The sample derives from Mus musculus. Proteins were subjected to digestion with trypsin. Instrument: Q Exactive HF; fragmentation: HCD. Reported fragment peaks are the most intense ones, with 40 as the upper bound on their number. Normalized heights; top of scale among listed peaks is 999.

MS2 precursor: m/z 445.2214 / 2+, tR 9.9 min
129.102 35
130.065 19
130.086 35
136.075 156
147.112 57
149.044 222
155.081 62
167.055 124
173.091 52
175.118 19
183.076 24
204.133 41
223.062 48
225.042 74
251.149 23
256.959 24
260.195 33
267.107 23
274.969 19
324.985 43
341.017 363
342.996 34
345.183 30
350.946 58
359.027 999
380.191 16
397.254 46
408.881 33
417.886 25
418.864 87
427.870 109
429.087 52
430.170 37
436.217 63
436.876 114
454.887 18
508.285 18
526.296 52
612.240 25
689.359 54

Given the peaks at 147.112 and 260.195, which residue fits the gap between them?
Measured gap 113.083 versus residue mass 113.084: a match to leucine or isoleucine (L/I).

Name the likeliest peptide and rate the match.
EAYEHIK
Estimated probability: 99%

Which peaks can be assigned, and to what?
y(1) 147.112
y(2) 260.195
y(3) 397.254
y(4) 526.296
y(5) 689.359
y(5)^2+ 345.183
y(1)-H2O 129.102
y(1)-NH3 130.086
y(4)-H2O 508.285
b(2)-H2O 183.076
b(5)-H2O 612.240
a(2) 173.091
p-H2O^2+ 436.217
imm(Y) 136.075

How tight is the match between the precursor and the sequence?
Theoretical m/z = 445.2243, thus error = -6.6 ppm.